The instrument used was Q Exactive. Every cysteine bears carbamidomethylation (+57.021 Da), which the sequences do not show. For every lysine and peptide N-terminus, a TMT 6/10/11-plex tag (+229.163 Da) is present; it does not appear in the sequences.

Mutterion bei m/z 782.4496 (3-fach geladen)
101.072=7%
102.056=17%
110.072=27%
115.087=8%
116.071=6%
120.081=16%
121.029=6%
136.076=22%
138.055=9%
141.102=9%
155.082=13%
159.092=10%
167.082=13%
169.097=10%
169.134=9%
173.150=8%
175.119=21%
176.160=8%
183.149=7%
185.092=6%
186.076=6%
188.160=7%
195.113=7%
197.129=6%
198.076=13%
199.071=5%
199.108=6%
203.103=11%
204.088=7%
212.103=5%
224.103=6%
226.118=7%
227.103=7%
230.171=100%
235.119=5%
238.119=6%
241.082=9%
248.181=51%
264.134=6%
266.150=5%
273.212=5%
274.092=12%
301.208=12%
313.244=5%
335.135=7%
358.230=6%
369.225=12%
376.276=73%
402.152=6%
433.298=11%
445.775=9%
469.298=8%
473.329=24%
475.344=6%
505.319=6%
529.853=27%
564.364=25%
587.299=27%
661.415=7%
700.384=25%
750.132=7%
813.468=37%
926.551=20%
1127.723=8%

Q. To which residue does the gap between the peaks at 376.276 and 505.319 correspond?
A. They sit 129.043 apart, and that matches glutamate (E) (residue mass 129.043).

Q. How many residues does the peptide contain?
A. Number of residues: 16.

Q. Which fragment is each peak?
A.
  376.276 y1
  505.319 y2
  529.853 y5 2+
  301.208 b1
  358.230 b2
  587.299 b5
  700.384 b6
  813.468 b7
  926.551 b8
  1127.723 y6-H3PO4
  564.364 y6-H3PO4 2+
  661.415 y8-H3PO4 2+
  273.212 a1
  102.056 imm E
  230.171 intact tag

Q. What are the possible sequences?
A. AGGGDLLLPPS[Phospho]PKVEK
Reliability: 99%

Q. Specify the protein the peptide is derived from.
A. Brefeldin A-inhibited guanine nucleotide-exchange protein 3 (ARFGEF3, Q5TH69), residues 1981 to 1996.

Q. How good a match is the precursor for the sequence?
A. Theoretical m/z 782.4531; mass error -4.5 ppm.